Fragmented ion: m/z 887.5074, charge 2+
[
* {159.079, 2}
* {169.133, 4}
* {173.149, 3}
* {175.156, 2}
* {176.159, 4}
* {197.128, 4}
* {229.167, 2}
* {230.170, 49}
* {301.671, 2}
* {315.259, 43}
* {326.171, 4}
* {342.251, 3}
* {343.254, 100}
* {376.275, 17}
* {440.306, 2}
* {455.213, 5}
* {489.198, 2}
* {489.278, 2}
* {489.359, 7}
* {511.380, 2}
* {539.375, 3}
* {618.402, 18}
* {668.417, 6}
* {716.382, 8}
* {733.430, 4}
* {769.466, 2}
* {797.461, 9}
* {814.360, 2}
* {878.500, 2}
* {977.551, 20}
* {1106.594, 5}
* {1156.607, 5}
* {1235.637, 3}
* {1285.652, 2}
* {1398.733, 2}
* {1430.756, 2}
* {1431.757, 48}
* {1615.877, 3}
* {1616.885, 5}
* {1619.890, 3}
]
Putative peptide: (+229.16)-IPVEEPFDEIK(+229.16)
Certainty: near certain
Precursor mass error: +2.1 ppm
Species: Oceanidesulfovibrio marinus
Measured neutral mass: 1773.000 Da
Termini: one end was not made by the enzyme
Ions assigned: y1 376.28, y2 489.36, y3 618.40, y4 733.43, y6 977.55, y6++ 489.28, y7 1106.59, y8 1235.64, y10 1431.76, y10++ 716.38, b1 343.25, b2 440.31, b3 539.38, b4 668.42, b5 797.46, b8 1156.61, b9 1285.65, b10 1398.73, a1 315.26, a3 511.38, a5 769.47, p-H2O++ 878.50, internal PV-CO 169.13, internal PV 197.13, internal PVE 326.17, internal PVEE 455.21, internal EPFD 489.20, cleaved tag 230.17

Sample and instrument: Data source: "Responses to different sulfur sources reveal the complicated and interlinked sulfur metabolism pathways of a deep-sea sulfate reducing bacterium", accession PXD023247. Sample: Oceanidesulfovibrio marinus. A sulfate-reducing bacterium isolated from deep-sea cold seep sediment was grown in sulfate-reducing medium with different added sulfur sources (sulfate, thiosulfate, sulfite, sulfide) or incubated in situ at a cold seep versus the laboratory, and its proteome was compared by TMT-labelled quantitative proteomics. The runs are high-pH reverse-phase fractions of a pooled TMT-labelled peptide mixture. Experimental condition: run type: fraction series; strain: CS1; material: cells. The protein sample was treated with trypsin for digestion. The fragmentation method was HCD, and the measurements were made on Q Exactive Plus.